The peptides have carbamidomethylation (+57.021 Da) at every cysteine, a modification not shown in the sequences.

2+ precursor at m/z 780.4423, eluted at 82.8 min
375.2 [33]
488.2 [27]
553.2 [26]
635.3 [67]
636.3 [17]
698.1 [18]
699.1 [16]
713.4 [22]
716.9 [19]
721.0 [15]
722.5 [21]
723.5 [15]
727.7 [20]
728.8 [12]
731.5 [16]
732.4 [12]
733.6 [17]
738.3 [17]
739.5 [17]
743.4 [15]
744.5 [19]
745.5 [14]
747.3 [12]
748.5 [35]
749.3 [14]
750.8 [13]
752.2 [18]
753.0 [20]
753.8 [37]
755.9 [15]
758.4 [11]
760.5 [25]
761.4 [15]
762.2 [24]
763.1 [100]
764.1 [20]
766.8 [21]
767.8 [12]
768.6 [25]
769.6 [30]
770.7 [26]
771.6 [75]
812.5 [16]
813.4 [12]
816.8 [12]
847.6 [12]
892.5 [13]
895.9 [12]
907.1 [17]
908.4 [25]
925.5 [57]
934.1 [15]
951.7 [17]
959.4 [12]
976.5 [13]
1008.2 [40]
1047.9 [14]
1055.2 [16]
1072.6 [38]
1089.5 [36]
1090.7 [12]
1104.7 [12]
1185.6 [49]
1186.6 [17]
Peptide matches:
1) AANTLLEVLFLNNK: 99%
Modified residues: none | Explained intensity: 35% | Neutral mass: 1558.870 Da | Stretches of unproven order: A1-L5, N12-K14
Peak assignments:
375.2 [33] "y3"
488.2 [27] "y4"
553.2 [26] "?"
635.3 [67] "y5"
636.3 [17] "y5 isotope"
698.1 [18] "?"
699.1 [16] "?"
713.4 [22] "b7"
716.9 [19] "?"
721.0 [15] "?"
722.5 [21] "?"
723.5 [15] "?"
727.7 [20] "?"
728.8 [12] "?"
731.5 [16] "?"
732.4 [12] "?"
733.6 [17] "?"
738.3 [17] "?"
739.5 [17] "?"
743.4 [15] "?"
744.5 [19] "?"
745.5 [14] "?"
747.3 [12] "?"
748.5 [35] "y6"
749.3 [14] "?"
750.8 [13] "?"
752.2 [18] "?"
753.0 [20] "?"
753.8 [37] "?"
755.9 [15] "?"
758.4 [11] "?"
760.5 [25] "?"
761.4 [15] "?"
762.2 [24] "?"
763.1 [100] "?"
764.1 [20] "?"
766.8 [21] "?"
767.8 [12] "?"
768.6 [25] "?"
769.6 [30] "?"
770.7 [26] "?"
771.6 [75] "p-H2O++"
812.5 [16] "b8"
813.4 [12] "?"
816.8 [12] "?"
847.6 [12] "y7"
892.5 [13] "?"
895.9 [12] "?"
907.1 [17] "?"
908.4 [25] "?"
925.5 [57] "b9"
934.1 [15] "?"
951.7 [17] "?"
959.4 [12] "?"
976.5 [13] "y8"
1008.2 [40] "?"
1047.9 [14] "?"
1055.2 [16] "?"
1072.6 [38] "b10"
1089.5 [36] "y9"
1090.7 [12] "?"
1104.7 [12] "?"
1185.6 [49] "b11"
1186.6 [17] "b11 isotope"

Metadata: Enzymatic digestion was performed using trypsin. Spectra were acquired by CID fragmentation. Fragment tolerance: 0.5 m/z.